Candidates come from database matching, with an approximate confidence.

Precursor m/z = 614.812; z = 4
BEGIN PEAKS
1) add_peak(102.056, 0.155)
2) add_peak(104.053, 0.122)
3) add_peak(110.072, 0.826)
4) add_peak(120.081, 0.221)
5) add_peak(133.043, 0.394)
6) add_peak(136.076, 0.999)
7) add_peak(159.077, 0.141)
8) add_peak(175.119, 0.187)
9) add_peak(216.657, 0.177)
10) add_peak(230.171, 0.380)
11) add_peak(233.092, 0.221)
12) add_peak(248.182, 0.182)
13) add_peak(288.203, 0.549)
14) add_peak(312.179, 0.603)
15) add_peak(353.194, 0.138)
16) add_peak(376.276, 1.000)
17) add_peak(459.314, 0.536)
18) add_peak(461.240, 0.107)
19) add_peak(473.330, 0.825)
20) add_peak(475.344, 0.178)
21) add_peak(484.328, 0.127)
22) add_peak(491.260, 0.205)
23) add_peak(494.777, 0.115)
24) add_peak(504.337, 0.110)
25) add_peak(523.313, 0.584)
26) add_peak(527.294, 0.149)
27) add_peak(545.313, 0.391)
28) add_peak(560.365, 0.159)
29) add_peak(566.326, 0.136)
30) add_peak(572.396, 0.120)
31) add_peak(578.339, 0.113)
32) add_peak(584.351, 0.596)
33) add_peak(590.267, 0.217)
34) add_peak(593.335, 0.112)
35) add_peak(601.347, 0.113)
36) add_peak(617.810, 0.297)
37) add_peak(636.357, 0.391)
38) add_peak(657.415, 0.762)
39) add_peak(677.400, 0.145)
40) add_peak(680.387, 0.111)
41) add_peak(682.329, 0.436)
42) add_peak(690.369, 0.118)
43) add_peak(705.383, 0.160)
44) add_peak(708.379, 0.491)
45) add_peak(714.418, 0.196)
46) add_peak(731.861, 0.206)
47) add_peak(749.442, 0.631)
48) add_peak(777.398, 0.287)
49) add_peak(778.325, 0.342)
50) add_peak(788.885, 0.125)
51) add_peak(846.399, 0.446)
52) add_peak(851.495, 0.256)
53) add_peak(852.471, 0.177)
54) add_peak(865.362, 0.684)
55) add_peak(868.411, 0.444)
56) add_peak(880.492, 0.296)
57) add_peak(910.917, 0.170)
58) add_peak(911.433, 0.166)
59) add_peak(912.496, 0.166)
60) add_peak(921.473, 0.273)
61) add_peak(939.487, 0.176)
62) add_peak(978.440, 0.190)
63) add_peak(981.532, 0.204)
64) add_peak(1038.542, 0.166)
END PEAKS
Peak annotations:
ion	m/z
y1	376.28
y2	523.31
b3	601.35
b4	714.42
b5	851.50
b6^2	494.78
b8^2	617.81
b9^2	682.33
b10^2	731.86
b11^2	788.89
b12^2	846.40
b13^2	910.92
y2-CH4SO	459.31
y3-CH4SO	572.40
E immonium	102.06
M immonium	104.05
H immonium	110.07
intact tag	230.17
Putative peptide: [TMT6plex]-EELIHHMDEVNDELM[Oxidation]K[TMT6plex]
ID confidence: almost certain
Mods: a TMT 6/10/11-plex tag on the N-terminus, oxidation on M15 and a TMT 6/10/11-plex tag on K16
Elemental formula: C99[13C]8H172N24[15N]2O35S2
Calculated monoisotopic mass: 2455.2129 Da
Intensity explained: 31%
Residues whose order the peaks leave open: E1-L3, M7-D8

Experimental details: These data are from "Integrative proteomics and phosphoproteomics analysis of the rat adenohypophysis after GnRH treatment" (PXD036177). Sample species: Rattus norvegicus. Conditions of this sample: material: adenohypophysis; multiplexed conditions: negative control and GnRH (gonadorelin) treated. Enzyme: trypsin. These are HCD spectra acquired on Q Exactive HF.